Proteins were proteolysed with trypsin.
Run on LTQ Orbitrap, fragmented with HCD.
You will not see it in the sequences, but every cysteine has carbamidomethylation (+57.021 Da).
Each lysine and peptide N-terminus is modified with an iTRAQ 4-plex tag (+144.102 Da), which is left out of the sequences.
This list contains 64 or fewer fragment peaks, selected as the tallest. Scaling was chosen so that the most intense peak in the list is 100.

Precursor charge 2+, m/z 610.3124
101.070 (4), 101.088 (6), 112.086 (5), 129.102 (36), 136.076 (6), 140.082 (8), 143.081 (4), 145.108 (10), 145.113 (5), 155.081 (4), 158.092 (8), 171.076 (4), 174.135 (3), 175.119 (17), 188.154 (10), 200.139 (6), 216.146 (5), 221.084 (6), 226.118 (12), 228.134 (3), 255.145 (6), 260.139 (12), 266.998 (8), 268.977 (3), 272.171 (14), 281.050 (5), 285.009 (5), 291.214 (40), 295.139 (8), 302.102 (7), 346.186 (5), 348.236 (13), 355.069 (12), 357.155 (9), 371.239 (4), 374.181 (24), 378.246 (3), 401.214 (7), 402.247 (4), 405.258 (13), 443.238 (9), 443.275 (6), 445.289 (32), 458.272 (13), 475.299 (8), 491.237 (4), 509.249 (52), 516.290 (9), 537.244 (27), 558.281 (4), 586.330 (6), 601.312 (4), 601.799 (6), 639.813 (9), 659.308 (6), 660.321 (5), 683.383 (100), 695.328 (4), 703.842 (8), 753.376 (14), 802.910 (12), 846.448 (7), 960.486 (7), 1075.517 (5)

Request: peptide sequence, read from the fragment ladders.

Precursor: m/z 610.3124; charge: 2+; neutral mass: 1218.610 Da.

y series, read from the C-terminus, starting from water plus a proton (19.018):
y1 175.119: +156.101 = R
y2 272.171: +97.052 = P
y3 371.239: +99.068 = V
y4 458.272: +87.033 = S
y5 586.330: +128.058 = Q
y6 683.383: +97.053 = P
y7 846.448: +163.065 = Y
y8 960.486: +114.038 = N
Final y -> MH+: 259.13 = D with the terminal +144.10

b ladder, read from the N-terminal end, beginning with a proton (1.007):
b1 260.139: +259.132 = D with the terminal +144.10
b2 374.181: +114.042 = N
b3 537.244: +163.063 = Y

The matched peptide is DNYPQSVPR, calculated mass 1218.611 Da.

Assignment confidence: high, 99%
Fragment matches:
175.119 y1 +R
272.171 y2 +P
371.239 y3 +V
458.272 y4 +S
586.330 y5 +Q
683.383 y6 +P
846.448 y7 +Y
960.486 y8 +N
260.139 b1 +D
374.181 b2 +N
537.244 b3 +Y
158.092 y1-NH3
255.145 y2-NH3
357.155 b2-NH3
346.186 a2
509.249 a3
601.312 prec-H2O++
601.799 prec-NH3++
226.118 int(PQ)
101.070 Q immonium
112.086 R-NH3 immonium
136.076 Y immonium
145.108 cleaved tag